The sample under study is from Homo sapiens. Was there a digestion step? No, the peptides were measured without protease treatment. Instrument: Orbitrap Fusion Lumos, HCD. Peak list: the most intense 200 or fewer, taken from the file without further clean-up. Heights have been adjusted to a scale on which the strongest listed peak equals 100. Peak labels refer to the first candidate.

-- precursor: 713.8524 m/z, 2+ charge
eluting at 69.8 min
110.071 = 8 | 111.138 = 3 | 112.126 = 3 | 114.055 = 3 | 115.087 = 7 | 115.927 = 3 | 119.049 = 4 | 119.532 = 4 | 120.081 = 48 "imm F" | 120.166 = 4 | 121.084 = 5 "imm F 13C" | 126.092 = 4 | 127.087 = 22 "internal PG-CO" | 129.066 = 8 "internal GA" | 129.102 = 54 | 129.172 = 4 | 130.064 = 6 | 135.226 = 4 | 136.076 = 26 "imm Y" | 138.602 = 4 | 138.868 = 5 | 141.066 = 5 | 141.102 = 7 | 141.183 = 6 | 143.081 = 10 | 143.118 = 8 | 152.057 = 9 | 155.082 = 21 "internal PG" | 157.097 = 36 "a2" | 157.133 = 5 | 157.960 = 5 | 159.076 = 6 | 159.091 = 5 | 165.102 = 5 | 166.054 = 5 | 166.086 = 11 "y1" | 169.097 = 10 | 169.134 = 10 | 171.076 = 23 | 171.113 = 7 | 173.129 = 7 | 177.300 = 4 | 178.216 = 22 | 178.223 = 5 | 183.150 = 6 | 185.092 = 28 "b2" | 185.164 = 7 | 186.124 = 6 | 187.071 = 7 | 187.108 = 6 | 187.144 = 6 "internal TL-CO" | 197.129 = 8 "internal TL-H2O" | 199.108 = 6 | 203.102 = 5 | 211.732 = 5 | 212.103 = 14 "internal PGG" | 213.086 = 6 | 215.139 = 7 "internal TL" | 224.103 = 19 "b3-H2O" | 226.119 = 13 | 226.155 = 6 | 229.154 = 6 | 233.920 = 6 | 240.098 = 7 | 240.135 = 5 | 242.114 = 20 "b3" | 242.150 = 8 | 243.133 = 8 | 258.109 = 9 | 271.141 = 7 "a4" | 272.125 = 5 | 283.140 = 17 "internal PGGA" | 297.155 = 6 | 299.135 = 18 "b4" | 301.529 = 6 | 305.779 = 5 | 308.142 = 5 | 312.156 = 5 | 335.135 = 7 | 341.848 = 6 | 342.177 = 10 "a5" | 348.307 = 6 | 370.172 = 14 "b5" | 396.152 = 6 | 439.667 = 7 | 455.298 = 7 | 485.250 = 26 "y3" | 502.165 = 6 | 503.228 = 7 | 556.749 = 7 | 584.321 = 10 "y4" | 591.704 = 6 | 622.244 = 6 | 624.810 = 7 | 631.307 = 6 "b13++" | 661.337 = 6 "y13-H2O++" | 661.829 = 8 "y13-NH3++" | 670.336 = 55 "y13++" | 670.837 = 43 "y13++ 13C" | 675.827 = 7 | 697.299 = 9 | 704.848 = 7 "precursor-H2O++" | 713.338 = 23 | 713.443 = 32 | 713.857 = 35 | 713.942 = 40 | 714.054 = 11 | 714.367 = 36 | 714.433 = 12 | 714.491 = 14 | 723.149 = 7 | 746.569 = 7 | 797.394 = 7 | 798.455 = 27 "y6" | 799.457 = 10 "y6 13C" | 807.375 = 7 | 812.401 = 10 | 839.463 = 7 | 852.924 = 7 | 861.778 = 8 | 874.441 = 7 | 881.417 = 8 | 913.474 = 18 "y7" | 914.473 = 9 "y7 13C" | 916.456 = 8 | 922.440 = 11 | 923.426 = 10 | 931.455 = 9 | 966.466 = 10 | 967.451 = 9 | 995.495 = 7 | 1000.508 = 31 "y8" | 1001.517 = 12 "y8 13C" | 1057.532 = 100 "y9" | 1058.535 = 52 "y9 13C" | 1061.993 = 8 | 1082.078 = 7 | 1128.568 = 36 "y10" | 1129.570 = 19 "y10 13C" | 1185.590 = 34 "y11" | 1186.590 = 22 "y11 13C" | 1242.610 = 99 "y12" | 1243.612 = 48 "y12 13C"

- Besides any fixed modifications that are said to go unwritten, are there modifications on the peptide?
  No.

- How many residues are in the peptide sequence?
  A total of 14 residues.

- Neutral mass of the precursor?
  1425.690 Da, calculated as (m/z − 1.00728) × 2.

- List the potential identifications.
  SPGGAGSDTLVRYF
Assignment confidence: almost certain
Alternatives: -

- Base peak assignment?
  The peak at m/z 1057.532 comes from y9, that is, the last 9 residues (GSDTLVRYF), charge 1+.

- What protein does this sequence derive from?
  Sortilin-related receptor (SORL1, Q92673), residues 393 to 406.

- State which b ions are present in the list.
  b2, b3, b4, b5 and b13.

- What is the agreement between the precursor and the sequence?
  Error +1.0 ppm vs. calculated m/z 713.8517.